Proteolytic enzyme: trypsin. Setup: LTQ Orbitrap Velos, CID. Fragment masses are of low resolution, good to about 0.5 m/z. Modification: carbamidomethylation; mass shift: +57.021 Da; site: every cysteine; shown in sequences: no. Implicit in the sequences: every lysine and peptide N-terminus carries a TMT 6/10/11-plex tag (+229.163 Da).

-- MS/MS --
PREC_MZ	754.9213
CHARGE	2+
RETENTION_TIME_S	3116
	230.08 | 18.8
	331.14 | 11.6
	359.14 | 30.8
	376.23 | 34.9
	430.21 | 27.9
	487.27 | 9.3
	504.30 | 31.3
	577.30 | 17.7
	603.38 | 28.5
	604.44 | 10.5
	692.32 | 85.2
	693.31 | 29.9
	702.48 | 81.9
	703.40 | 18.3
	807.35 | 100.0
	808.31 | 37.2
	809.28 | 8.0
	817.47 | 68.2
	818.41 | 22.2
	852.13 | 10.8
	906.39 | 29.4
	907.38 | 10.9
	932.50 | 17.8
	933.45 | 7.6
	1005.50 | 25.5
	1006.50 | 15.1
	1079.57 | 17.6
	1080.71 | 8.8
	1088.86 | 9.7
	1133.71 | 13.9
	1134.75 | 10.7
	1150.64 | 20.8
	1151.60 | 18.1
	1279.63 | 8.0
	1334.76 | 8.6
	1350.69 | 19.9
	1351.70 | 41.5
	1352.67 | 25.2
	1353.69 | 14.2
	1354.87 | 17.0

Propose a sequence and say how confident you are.
* EAFDDVVQK (99%)

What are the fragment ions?
807.35 b(5), 692.32 b(4), 702.48 y(4), 817.47 y(5), 808.31 b(5) isotope, 376.23 y(1), 504.30 y(2), 359.14 b(1), 693.31 b(4) isotope, 906.39 b(6), 603.38 y(3), 430.21 b(2), 1005.50 b(7), 818.41 y(5) isotope, 1150.64 y(8), 703.40 y(4) isotope, 1151.60 y(8) isotope, 932.50 y(6), 577.30 b(3), 1079.57 y(7), 1006.50 b(7) isotope, 331.14 a(1), 907.38 b(6) isotope, 604.44 y(3) isotope, 487.27 y(2)-NH3, 1080.71 y(7) isotope, 933.45 y(6) isotope

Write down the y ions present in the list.
y1, y2, y3, y4, y5, y6, y7 and y8.

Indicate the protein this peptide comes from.
acetylornithine transaminase (PECAL_2P31610, A0A8J2SC26), residues 44 to 52.

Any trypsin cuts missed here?
Missed cleavages: none.